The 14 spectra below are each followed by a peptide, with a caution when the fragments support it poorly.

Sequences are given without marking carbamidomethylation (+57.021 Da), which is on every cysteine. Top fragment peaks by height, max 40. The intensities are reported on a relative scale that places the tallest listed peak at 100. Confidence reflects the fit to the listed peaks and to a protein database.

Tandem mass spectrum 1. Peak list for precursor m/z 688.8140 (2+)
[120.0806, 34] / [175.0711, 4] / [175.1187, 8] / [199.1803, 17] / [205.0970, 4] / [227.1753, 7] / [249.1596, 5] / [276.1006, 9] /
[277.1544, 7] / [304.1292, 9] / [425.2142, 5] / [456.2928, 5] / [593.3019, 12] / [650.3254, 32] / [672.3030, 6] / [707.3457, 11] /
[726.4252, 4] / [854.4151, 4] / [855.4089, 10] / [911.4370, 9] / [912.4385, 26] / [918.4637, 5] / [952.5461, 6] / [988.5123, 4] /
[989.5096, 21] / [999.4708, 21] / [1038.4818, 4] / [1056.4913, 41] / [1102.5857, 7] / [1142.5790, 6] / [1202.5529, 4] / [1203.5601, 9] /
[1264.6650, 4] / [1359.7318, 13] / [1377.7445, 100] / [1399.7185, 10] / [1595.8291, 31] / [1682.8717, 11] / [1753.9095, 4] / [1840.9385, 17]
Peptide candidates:
* SSFGSGGFGPASYR (98%)
Precursor mass error: -1.6 ppm
Precursor neutral mass: 1375.613 Da
Peaks accounted for: imm. F 120.0806, b2 175.0711, y1 175.1187, b3-H2O 304.1292, y3 425.2142, y5 593.3019, y6 650.3254, y8 854.4151, y9 911.4370, y12 1202.5529

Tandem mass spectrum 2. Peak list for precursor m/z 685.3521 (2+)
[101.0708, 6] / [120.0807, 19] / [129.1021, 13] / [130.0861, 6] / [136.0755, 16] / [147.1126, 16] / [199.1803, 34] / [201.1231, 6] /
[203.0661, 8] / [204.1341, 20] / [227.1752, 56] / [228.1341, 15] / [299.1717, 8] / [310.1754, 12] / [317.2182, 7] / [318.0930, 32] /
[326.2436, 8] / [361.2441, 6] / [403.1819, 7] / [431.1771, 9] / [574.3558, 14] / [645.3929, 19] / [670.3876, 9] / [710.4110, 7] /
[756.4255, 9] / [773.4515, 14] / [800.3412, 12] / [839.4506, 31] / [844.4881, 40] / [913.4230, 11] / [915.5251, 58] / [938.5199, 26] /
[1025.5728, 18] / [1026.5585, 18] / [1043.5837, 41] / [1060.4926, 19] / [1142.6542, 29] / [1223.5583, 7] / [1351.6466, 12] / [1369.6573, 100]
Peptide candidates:
* SDDLVESYVLTK picked at isotope +1 (99%)
Precursor neutral mass: 1368.690 Da (M+1 peak)
Peaks accounted for: y1-H2O 129.1021, y1-NH3 130.0861, imm. Y 136.0755, y1 147.1126, b2 203.0661, b3 318.0930, y3 361.2441, a4 403.1819, b4 431.1771, y6 710.4110, y7 839.4506, y8 938.5199

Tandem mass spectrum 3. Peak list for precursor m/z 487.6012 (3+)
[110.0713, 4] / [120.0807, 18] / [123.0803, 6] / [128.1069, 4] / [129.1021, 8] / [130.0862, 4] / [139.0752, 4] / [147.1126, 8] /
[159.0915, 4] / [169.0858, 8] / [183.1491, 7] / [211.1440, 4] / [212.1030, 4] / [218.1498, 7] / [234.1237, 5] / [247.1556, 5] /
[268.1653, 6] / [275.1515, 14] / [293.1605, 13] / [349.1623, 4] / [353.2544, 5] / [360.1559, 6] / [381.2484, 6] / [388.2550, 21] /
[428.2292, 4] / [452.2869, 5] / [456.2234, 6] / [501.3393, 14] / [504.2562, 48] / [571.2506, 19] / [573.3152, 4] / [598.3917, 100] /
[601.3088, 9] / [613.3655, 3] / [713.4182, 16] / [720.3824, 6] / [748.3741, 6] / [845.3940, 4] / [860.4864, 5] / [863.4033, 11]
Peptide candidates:
* [Acetyl]-LHPGGPFDPLGLAK (85%)
Precursor mass error: -0.4 ppm
Precursor neutral mass: 1459.782 Da
Peaks accounted for: imm. H 110.0713, imm. F 120.0807, a1 128.1069, y1-H2O 129.1021, y1-NH3 130.0862, y1 147.1126, internal-PL-CO 183.1491, internal-PL 211.1440, internal-PGG 212.1030, y2 218.1498, internal-PLG 268.1653, b2-H2O 275.1515, b2 293.1605, internal-HPGG 349.1623, internal-PFD 360.1559, internal-PLGL 381.2484, y4 388.2550, internal-PLGLA 452.2869, internal-PGGPF 456.2234, y5 501.3393, b5 504.2562, internal-PGGPFD 571.2506, a6 573.3152, y6 598.3917, b6 601.3088, y7 713.4182, a7 720.3824, b7 748.3741, b8-H2O 845.3940, y8 860.4864, b8 863.4033

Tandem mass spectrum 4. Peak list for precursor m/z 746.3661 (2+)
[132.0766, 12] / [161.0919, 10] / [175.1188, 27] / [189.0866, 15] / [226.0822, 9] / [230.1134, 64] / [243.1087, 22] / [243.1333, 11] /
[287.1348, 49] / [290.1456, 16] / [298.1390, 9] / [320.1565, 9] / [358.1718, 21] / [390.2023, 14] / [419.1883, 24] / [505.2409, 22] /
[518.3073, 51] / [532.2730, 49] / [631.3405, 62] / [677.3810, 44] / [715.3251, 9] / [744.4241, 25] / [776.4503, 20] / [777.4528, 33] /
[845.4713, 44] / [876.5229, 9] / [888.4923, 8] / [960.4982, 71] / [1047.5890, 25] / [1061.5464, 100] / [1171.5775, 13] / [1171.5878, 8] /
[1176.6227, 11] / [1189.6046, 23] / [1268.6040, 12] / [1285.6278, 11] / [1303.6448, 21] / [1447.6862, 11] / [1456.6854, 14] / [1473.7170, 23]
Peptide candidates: no reliable match
Precursor neutral mass: 1490.718 Da

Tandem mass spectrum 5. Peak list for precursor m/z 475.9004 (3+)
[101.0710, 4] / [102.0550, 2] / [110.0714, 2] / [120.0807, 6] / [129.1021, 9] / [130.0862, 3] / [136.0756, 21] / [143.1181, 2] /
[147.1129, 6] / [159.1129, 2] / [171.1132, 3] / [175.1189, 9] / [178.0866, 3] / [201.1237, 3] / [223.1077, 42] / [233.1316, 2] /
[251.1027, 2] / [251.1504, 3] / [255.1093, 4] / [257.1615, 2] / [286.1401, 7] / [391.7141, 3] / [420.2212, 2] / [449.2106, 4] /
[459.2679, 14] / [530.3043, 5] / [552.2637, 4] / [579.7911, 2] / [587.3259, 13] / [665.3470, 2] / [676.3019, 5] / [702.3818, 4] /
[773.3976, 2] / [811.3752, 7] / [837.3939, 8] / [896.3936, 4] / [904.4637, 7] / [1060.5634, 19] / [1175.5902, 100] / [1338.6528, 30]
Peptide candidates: no confident match
Precursor neutral mass: 1424.679 Da

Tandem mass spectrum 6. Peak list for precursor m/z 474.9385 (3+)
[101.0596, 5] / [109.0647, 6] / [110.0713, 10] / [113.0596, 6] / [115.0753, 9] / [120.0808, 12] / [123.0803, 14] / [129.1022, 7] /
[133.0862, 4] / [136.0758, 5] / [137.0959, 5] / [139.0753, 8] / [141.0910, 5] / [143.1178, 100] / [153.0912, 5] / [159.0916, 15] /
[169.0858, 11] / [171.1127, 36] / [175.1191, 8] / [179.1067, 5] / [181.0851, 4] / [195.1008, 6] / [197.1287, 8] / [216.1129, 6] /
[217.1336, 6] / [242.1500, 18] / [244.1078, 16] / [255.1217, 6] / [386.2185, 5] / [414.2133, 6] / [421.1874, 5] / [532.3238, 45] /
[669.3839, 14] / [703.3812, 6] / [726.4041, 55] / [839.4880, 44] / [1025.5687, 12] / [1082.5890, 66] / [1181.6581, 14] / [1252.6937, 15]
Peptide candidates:
* GIAVGWLGHPIFR (99%)
Precursor mass error: +0.3 ppm
Precursor neutral mass: 1421.794 Da
Peaks accounted for: imm. H 110.0713, imm. F 120.0808, a2 143.1178, imm. W 159.0916, b2 171.1127, y1 175.1191, internal-GW-CO 216.1129, b3 242.1500, internal-GW 244.1078, internal-AVGW 414.2133, y4 532.3238, y5 669.3839, y6 726.4041, y7 839.4880, y8 1025.5687, y9 1082.5890, y10 1181.6581, y11 1252.6937

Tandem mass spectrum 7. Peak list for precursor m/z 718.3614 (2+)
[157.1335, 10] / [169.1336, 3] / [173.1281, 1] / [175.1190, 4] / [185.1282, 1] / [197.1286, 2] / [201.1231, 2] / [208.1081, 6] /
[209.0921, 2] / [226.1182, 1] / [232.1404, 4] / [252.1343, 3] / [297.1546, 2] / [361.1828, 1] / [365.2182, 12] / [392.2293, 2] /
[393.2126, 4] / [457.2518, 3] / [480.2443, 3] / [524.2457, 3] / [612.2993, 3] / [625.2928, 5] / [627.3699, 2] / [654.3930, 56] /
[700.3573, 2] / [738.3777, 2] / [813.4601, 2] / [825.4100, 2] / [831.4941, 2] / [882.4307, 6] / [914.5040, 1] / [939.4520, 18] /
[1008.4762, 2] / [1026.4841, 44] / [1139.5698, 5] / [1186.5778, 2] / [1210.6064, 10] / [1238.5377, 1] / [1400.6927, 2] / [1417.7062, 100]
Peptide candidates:
* QPALSGGSITYEGR (75%)
Precursor neutral mass: 1434.708 Da
Peaks accounted for: y1 175.1190, b2-H2O 208.1081, b2-NH3 209.0921, b2 226.1182, y2 232.1404, b3 297.1546, y3 361.1828, b4-H2O 392.2293, b4-NH3 393.2126, b5-NH3 480.2443, y4 524.2457, y5 625.2928, y6 738.3777, y7 825.4100, y8 882.4307, y9 939.4520, y10-H2O 1008.4762, y10 1026.4841, y11 1139.5698, b12-H2O 1186.5778, y12 1210.6064

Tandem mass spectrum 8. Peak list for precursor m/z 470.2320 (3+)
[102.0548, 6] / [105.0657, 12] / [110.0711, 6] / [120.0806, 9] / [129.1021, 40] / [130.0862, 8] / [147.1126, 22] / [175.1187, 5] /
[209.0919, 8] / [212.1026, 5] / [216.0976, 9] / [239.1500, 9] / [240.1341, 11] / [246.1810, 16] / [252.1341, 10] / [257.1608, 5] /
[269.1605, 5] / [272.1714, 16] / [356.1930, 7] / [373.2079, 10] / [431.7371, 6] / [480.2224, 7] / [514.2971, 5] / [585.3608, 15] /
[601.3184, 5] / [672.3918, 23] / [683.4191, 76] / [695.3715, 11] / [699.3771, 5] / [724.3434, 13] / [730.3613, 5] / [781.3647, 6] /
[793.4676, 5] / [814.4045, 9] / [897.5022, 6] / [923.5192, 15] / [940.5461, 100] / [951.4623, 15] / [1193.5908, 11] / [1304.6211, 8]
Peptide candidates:
* SQLEHN[Deamidated]GQLEPR (98%)
Precursor mass error: -0.1 ppm
Precursor neutral mass: 1407.674 Da
Peaks accounted for: imm. E 102.0548, imm. H 110.0711, y1 175.1187, b2 216.0976, y2 272.1714, y4 514.2971, y6 699.3771, y7 814.4045, y8 951.4623, y10 1193.5908, y11-NH3 1304.6211

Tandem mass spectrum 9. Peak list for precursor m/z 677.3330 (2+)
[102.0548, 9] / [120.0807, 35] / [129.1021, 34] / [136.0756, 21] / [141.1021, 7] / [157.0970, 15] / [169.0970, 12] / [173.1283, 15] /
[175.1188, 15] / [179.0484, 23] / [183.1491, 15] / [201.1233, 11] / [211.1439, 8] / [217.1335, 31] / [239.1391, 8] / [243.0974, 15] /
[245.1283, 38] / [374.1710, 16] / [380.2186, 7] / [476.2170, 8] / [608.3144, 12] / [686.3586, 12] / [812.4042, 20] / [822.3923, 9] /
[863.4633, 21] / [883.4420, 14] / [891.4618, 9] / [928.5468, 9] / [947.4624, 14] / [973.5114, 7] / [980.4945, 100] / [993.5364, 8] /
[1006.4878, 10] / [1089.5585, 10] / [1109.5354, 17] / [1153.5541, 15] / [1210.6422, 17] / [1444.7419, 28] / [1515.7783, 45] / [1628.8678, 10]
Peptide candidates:
* [Delta:H(2)C(2)]-FAEPAGFGTFAGR (85%)
Precursor mass error: +0.1 ppm
Precursor neutral mass: 1352.651 Da
Peaks accounted for: imm. E 102.0548, imm. F 120.0807, internal-PA-CO 141.1021, internal-PA 169.0970, y1 175.1188, a2 217.1335, b2 245.1283, b3 374.1710, y6 608.3144, y8 812.4042, y9 883.4420, y10 980.4945, y11 1109.5354

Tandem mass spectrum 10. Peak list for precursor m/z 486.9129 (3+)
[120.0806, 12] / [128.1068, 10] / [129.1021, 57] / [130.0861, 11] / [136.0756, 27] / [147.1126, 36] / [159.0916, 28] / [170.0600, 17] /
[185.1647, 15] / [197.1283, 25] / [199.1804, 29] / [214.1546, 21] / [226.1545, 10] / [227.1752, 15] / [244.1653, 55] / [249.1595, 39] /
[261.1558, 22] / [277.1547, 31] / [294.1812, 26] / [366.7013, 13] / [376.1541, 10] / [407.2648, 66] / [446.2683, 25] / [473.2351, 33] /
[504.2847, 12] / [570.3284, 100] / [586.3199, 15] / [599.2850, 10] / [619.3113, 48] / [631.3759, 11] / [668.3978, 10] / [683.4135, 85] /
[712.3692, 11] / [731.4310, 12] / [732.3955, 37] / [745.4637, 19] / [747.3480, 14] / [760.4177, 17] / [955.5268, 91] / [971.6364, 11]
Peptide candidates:
* WNSEDLKIPN[Deamidated]NK (75%)
* WNSEDLKIPNN[Deamidated]K (10%)
Precursor neutral mass: 1457.717 Da
Peaks accounted for for the leading candidate: y1-H2O 129.1021, y1-NH3 130.0861, y1 147.1126, imm. W 159.0916, y2 261.1558, y4 473.2351, y5 586.3199

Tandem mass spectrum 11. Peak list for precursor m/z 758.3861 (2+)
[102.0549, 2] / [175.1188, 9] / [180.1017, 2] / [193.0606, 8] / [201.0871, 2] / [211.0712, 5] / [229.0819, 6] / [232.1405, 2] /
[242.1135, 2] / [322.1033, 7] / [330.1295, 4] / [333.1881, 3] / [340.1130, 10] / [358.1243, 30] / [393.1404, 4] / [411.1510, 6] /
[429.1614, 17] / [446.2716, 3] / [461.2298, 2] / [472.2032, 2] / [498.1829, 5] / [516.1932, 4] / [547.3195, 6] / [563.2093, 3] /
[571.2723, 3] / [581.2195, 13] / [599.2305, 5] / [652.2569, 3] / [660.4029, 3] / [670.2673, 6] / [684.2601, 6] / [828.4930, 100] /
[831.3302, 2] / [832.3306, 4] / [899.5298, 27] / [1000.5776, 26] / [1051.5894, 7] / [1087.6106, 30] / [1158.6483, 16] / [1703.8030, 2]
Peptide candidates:
* [Acetyl]-EGEASTAPALTLTGR (75%)
Precursor neutral mass: 1514.758 Da
Peaks accounted for: imm. E 102.0549, y1 175.1188, a2 201.0871, b2-H2O 211.0712, b2 229.0819, y2 232.1405, a3 330.1295, y3 333.1881, b3-H2O 340.1130, b3 358.1243, b4-H2O 411.1510, b4 429.1614, y4 446.2716, b5-H2O 498.1829, b5 516.1932, y5 547.3195, b6-H2O 599.2305, y6 660.4029, b7-H2O 670.2673, y8 828.4930, y9 899.5298, y10 1000.5776, y11 1087.6106, y12 1158.6483

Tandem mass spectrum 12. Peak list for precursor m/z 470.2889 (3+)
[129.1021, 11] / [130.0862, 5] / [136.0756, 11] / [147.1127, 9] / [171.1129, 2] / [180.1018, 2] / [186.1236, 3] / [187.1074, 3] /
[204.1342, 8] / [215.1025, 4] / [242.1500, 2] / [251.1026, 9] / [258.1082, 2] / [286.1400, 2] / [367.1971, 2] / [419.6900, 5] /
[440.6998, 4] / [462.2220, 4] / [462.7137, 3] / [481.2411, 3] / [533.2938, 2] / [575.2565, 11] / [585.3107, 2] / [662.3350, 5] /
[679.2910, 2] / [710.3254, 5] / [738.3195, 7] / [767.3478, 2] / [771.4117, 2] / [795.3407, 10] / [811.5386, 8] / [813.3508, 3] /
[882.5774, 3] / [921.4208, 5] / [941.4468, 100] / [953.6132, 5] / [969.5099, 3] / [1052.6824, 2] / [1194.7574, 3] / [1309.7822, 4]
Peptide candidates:
* VDAAVAAPTKPLKK (75%)
Precursor neutral mass: 1407.845 Da
Peaks accounted for: y1-H2O 129.1021, y1-NH3 130.0862, y1 147.1127, a2 187.1074, b2 215.1025, b3 286.1400, y7 811.5386, y8 882.5774, y9 953.6132, y10 1052.6824, y12 1194.7574, y13 1309.7822

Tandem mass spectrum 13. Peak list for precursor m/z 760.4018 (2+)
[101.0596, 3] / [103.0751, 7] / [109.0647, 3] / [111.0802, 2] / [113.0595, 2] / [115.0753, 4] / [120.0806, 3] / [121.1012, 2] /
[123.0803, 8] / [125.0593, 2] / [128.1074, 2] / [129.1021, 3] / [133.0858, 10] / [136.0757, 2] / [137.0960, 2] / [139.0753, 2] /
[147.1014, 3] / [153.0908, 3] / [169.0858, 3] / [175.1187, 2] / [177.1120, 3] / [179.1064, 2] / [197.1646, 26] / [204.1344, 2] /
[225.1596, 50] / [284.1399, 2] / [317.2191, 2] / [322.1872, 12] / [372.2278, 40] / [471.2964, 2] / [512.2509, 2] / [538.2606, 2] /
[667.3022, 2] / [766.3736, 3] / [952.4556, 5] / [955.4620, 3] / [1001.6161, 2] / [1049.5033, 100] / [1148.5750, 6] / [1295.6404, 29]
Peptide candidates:
* [Delta:H(2)C(2)]-VVFVPWVETDFR (85%)
Precursor mass error: +1.3 ppm
Precursor neutral mass: 1518.789 Da
Peaks accounted for: imm. F 120.0806, y1 175.1187, a2 197.1646, b2 225.1596, internal-PW 284.1399, y2 322.1872, b3 372.2278, b4 471.2964, internal-PWVE 512.2509, y4 538.2606, y5 667.3022, y6 766.3736, y7 952.4556, y8 1049.5033, y9 1148.5750, y10 1295.6404

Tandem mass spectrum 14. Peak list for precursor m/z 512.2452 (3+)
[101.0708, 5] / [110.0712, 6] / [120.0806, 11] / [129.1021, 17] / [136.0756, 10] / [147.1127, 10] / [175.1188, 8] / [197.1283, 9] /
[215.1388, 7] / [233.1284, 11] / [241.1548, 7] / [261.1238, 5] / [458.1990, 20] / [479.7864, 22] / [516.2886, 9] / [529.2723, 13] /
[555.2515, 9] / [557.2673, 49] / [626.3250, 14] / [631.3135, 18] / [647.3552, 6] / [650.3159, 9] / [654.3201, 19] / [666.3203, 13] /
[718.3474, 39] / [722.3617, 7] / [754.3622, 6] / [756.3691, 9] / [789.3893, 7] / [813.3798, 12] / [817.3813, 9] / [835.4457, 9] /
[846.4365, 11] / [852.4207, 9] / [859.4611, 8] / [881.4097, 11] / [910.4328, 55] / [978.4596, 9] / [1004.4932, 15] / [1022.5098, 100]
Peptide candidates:
* GRDEVPYSN[Deamidated]GNGLR (95%)
Precursor mass error: -2.2 ppm
Precursor neutral mass: 1533.714 Da
Peaks accounted for: imm. Y 136.0756, y1 175.1188, b4 458.1990, y5 516.2886, a5 529.2723, b5 557.2673, a6 626.3250, y6 631.3135, b6 654.3201, y7 718.3474, a7 789.3893, b7 817.3813, y8 881.4097, y9 978.4596

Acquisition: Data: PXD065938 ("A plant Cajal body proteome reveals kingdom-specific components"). This sample is of Nicotiana benthamiana origin. Protease used: trypsin. Fragments with a clear isotope pattern were recalculated as singly charged ions.